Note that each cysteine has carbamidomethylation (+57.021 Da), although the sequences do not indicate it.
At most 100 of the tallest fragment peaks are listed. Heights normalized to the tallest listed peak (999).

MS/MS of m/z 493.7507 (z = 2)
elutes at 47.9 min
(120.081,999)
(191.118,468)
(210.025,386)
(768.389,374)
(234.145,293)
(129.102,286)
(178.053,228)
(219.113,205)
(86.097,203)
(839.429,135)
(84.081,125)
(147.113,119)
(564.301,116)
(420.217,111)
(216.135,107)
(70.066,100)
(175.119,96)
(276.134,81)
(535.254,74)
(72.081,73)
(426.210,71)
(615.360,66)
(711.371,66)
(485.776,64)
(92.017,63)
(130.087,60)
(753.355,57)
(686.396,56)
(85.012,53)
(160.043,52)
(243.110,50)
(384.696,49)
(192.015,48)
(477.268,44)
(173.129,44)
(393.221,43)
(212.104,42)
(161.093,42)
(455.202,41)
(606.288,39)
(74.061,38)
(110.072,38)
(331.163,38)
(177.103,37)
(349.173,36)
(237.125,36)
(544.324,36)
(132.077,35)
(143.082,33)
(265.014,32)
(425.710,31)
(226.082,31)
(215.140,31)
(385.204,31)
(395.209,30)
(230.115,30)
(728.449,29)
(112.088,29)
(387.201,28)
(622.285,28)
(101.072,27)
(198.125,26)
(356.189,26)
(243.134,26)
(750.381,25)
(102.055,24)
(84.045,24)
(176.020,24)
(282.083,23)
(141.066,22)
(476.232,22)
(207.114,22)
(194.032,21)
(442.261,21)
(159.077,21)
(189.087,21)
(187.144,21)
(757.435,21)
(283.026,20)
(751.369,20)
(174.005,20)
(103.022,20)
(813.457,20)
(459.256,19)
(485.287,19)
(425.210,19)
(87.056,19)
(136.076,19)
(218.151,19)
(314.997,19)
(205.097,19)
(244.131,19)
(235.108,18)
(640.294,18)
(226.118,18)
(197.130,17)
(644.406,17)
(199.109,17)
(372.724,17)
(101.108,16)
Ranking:
1. FAGFSKDSK (prob. 0.99)
Modifications: none
Calculated mass: 985.4869 Da
Mass error: -0.0 ppm
Share of listed intensity explained: 56%
Neutral mass: 985.487 Da
Stretches of unproven order: none
Interpreted peaks: 120.081 (immonium F), 191.118 (a(2)+), 768.389 (y(7)+), 234.145 (y(2)+), 129.102 (y(1)-H2O+), 219.113 (b(2)+), 839.429 (y(8)+), 84.081 (immonium K-NH3), 147.113 (y(1)+), 564.301 (y(5)+), 420.217 (y(8)++), 216.135 (y(2)-H2O+), 276.134 (b(3)+), 711.371 (y(6)+), 130.087 (y(1)-NH3+), 753.355 (b(7)+), 384.696 (y(7)++), 477.268 (y(4)+), 331.163 (y(3)-H2O+), 177.103 (int GF-CO), 349.173 (y(3)+), 356.189 (y(6)++), 750.381 (y(7)-H2O+), 207.114 (int FS-CO), 751.369 (y(7)-NH3+), 459.256 (y(4)-H2O+), 205.097 (int GF), 244.131 (int KD), 235.108 (int FS), 101.108 (immonium K)

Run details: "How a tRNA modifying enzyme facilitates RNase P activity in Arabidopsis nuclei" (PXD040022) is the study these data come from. The material is from Nicotiana benthamiana. Recorded for this sample: material: leaves; extract: immunoprecipitation. Protein cleavage by trypsin. The data come from Q Exactive.